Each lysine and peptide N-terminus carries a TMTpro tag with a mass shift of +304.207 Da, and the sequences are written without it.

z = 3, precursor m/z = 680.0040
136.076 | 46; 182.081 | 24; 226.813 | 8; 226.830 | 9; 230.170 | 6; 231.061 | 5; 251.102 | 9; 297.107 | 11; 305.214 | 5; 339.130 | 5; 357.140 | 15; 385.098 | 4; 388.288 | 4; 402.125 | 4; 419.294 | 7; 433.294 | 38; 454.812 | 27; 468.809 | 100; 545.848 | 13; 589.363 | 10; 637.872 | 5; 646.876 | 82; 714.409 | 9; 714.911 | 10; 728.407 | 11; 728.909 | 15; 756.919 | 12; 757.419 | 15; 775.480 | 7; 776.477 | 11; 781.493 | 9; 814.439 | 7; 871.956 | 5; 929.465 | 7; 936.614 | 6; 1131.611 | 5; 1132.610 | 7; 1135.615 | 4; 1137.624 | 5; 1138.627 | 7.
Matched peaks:
182.08,y1
297.11,y2
433.29,b2++
936.61,b3
468.81,b3++
545.85,b5++
589.36,b6++
646.88,b7++
728.41,b8++
756.92,b9++
637.87,b7-H2O++
231.06,DD internal
357.14,PGSD internal
402.13,GNDD internal
136.08,immonium Y
305.21,intact tag
728.91,b8++ 13C
757.42,b9++ 13C
Peptide candidates:
1) QKAPGSDYGNDDY: 99%
Explained intensity: 71%
Bond coverage: 9 of 12
Protein: Putative septation protein SpoVG (spoVG, Q6MJH6)
Residues: 96-108
Species: Bdellovibrio bacteriovorus
Neutral mass: 2036.990 Da

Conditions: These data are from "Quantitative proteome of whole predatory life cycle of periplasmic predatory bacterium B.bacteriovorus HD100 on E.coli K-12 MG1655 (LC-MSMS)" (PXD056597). This sample is of Bdellovibrio bacteriovorus HD100 origin. Recorded for this sample: strain: HD100 and K-12 MG1655; material: cell pellet; genotype: wild type; medium: Ca/HEPES buffer. Digestion of the proteins employed trypsin. Tandem mass spectra were obtained on Orbitrap Fusion Lumos.